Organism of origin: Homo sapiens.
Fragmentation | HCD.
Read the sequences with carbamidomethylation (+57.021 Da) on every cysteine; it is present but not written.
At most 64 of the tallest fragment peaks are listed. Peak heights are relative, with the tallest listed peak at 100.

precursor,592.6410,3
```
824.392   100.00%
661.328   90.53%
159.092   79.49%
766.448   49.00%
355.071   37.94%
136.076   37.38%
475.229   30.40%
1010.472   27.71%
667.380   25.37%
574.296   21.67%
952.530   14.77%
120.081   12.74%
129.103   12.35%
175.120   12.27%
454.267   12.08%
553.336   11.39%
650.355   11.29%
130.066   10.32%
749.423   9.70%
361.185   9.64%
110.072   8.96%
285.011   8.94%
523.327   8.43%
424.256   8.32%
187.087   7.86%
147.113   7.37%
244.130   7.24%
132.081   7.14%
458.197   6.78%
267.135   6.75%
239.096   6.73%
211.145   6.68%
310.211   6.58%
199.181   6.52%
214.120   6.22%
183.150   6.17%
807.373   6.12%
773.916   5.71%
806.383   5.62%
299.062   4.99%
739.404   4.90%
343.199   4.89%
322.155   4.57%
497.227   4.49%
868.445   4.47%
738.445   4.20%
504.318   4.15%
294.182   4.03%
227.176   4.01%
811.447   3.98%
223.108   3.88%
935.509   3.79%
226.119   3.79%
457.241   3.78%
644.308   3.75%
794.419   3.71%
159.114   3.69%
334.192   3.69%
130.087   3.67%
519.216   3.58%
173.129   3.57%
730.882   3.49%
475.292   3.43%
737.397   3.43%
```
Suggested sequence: KDPIVNVWYSVNGER
Match confidence: 99%
Modifications: none
Elemental formula: C80H122N22O24
Monoisotopic mass: 1774.9002 Da
Mass error: +0.5 ppm
Protein: Eukaryotic translation initiation factor 3 subunit I (EIF3I, Q13347)
Order taken from the database: K1-D2, P3-I4, G13-E14
Peak identities:
- immonium Y, 136.076
- immonium W, 159.092
- y1, 175.120
- int. PI-CO, 183.150
- int. PI, 211.145
- int. VN, 214.120
- b2-H2O, 226.119
- b2, 244.130
- b6++, 334.192
- y3, 361.185
- int. PIVN, 424.256
- b4, 454.267
- y4-NH3, 458.197
- y4, 475.229
- y8-NH3++, 497.227
- int. PIVNV, 523.327
- b5, 553.336
- y5, 574.296
- y6-NH3, 644.308
- b6-NH3, 650.355
- y6, 661.328
- b6, 667.380
- b7-NH3, 749.423
- b7, 766.448
- y7-H2O, 806.383
- y7-NH3, 807.373
- y7, 824.392
- b8-NH3, 935.509
- b8, 952.530
- y8, 1010.472